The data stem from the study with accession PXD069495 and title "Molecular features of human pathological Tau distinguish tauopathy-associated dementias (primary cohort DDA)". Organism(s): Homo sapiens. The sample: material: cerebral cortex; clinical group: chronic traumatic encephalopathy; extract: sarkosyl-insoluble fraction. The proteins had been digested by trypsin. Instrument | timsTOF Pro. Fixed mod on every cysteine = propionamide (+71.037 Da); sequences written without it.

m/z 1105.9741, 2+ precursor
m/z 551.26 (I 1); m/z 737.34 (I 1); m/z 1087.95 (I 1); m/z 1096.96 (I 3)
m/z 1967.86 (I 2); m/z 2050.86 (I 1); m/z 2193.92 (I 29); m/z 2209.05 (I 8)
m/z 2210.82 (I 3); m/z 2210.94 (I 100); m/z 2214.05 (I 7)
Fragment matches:
1967.86 → y16
551.26 → b5
737.34 → b6 +W
1096.96 → prec-H2O++
2210.94 → prec
Rank 1: QDGHLWCSTTSNYEQDQK - about even